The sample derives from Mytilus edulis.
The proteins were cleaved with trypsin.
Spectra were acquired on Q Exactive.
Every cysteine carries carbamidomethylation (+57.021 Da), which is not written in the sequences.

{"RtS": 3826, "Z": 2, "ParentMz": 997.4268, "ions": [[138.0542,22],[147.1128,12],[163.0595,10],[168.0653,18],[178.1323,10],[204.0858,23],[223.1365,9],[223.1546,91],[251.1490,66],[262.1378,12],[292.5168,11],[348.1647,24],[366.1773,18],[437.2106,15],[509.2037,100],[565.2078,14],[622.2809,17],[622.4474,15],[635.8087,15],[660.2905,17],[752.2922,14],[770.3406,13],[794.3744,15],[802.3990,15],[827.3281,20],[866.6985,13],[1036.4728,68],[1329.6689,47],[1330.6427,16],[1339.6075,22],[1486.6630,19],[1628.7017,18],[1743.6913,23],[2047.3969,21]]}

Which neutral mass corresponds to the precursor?
Using (m/z − 1.00728) × 2, the mass is 1992.839 Da.

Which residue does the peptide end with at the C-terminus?
That is lysine (K).

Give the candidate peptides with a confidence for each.
  HLDACETMGNATAICSDK (99%)

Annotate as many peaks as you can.
y4+ 509.2037
a2+ 223.1546
y10+ 1036.4728
b2+ 251.1490
b3-H2O+ 348.1647
y16+ 1743.6913
b7+ 827.3281
y15+ 1628.7017
b3+ 366.1773
y5+ 622.2809
y7+ 794.3744
b4+ 437.2106
y1+ 147.1128
y2+ 262.1378

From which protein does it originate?
Calcium-transporting ATPase (MEDL_42042, A0A8S3TCB2), residues 469 to 486.

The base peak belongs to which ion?
m/z 509.2037 corresponds to y4+, i.e. the last 4 residues (CSDK), charge 1+.

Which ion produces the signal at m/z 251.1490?
That peak, m/z 251.1490, is b2+: the first 2 residues (HL), charge 1+.

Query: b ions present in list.
b2, b3, b4 and b7.